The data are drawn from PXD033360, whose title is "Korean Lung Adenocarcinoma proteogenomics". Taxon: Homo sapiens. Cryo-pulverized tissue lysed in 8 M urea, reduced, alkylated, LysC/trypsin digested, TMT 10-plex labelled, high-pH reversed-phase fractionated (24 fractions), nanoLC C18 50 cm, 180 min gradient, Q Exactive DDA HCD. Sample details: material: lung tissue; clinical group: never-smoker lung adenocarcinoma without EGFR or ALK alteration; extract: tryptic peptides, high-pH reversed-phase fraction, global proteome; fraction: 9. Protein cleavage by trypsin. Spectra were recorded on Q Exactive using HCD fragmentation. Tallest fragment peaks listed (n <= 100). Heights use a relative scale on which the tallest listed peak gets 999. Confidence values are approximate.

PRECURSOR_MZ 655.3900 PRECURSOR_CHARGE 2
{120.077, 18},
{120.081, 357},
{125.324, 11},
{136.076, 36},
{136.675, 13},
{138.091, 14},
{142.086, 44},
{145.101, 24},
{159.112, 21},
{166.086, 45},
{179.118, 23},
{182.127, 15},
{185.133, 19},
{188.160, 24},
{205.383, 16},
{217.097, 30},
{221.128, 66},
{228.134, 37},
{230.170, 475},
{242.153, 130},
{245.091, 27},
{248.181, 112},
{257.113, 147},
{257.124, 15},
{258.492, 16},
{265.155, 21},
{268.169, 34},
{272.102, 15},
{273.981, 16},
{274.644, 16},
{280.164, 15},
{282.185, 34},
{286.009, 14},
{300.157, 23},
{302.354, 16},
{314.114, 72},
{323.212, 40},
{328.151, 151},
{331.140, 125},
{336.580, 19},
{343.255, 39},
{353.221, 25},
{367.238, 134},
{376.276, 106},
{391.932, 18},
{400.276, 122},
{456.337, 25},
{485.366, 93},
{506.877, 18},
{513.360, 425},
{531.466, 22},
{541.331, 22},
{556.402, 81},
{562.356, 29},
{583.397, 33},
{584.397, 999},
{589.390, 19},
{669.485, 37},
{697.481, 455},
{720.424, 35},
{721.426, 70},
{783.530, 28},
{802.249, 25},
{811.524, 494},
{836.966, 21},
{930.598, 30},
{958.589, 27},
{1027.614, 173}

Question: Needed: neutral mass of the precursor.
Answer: First m/z − 1.00728, then × 2: 1308.765 Da.

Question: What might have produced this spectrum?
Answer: [TMT6plex]-LGLALNFSVF
Confidence: confident, 99%

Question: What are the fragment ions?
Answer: b(4) (584.397); b(6) (811.524); whole tag (230.170); b(5) (697.481); b(3) (513.360); Imm-F (120.081); b(8)-H2O (1027.614); b(2) (400.276); a(3) (485.366); a(4) (556.402); y(1) (166.086); b(1) (343.255); LN internal (228.134); a(5) (669.485); a(7) (930.598); a(6) (783.530); b(7) (958.589); y(2) (265.155)

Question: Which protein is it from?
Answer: 14-3-3 protein eta (YWHAH, Q04917), residues 173 to 182; number of other genes with the same peptide: 5.

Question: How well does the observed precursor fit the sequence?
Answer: The computed m/z is 655.3895; the error is therefore +0.8 ppm.